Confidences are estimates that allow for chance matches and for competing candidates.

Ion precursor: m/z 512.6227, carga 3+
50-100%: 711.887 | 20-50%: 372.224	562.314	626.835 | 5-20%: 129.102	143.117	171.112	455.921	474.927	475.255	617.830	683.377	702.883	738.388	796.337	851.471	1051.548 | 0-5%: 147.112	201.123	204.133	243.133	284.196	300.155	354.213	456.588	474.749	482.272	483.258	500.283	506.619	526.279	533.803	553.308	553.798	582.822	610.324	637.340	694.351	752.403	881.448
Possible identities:
  IGIEGSKLTHQPAGK, very strong
Mods: none; Bond coverage: 12 of 14; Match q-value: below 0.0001; Residues whose order the peaks leave open: S6-K7, P12-A13
Marked peaks: 129.102 = y1-H2O; 143.117 = a2; 147.112 = y1; 171.112 = b2; 204.133 = y2; 243.133 = int(IE); 284.196 = b3; 300.155 = int(GIE); 354.213 = y4-H2O; 372.224 = y4; 455.921 = y13+++; 474.927 = y14+++; 483.258 = y5-NH3; 500.283 = y5; 506.619 = precursor-H2O+++; 533.803 = y10++; 553.308 = y11-H2O++; 553.798 = y11-NH3++; 562.314 = y11++; 582.822 = b11++; 617.830 = y12-H2O++; 626.835 = y12++; 637.340 = y6; 683.377 = y13++; 702.883 = y14-H2O++; 711.887 = y14++; 738.388 = y7; 851.471 = y8

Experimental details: Proteins were subjected to digestion with trypsin. Acquisition instrument: Orbitrap Fusion.